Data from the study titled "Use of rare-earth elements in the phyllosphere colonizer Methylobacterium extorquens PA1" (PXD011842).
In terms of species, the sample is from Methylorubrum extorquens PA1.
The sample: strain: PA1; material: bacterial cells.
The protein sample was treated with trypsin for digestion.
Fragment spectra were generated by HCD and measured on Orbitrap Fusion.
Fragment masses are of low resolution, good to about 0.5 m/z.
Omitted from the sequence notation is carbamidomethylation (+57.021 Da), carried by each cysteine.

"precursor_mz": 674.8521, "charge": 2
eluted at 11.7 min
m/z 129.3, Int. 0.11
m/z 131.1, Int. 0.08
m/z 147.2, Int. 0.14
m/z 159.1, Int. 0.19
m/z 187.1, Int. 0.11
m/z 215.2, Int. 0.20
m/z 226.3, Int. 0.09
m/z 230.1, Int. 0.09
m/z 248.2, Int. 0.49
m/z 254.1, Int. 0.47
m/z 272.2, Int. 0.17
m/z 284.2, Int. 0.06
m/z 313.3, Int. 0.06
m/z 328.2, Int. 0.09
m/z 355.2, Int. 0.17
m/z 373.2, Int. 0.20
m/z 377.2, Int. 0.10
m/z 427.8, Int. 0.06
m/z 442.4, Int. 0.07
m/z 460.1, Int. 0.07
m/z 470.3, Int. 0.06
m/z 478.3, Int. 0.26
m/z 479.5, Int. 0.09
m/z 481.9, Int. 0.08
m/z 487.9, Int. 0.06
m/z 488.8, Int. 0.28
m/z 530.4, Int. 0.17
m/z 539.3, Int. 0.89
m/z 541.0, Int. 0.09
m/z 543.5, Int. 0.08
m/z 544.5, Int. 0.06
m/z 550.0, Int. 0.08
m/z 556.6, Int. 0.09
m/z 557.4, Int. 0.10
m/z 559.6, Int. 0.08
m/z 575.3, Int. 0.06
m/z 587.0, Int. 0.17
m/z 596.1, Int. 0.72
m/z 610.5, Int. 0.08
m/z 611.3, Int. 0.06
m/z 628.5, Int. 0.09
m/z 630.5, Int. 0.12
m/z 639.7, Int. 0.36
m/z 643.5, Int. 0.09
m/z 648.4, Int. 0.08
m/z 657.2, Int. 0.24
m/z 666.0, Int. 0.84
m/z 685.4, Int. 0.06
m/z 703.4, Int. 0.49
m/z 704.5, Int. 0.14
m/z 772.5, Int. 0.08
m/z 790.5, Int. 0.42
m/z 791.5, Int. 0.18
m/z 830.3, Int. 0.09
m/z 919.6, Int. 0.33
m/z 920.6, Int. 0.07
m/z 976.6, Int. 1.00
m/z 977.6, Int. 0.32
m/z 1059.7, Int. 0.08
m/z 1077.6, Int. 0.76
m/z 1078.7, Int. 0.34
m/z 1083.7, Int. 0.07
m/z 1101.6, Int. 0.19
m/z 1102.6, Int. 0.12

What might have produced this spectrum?
1. ASLTGESPKTETK (confidence 99%)

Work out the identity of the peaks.
131.1 a2; 147.2 y1; 159.1 b2; 248.2 y2; 272.2 b3; 355.2 b4-H2O; 373.2 b4; 377.2 y3; 478.3 y4; 488.8 y9^2; 539.3 y10^2; 587.0 y11-H2O^2; 596.1 y11^2; 630.5 y12-H2O^2; 639.7 y12^2; 666.0 p-H2O^2; 685.4 y6-H2O; 703.4 y6; 704.5 y6 M+1; 772.5 y7-H2O; 790.5 y7; 791.5 y7 M+1; 919.6 y8; 920.6 y8 M+1; 976.6 y9; 977.6 y9 M+1; 1059.7 y10-H2O; 1077.6 y10; 1078.7 y10 M+1; 1083.7 b11-H2O; 1101.6 b11; 1102.6 b11 M+1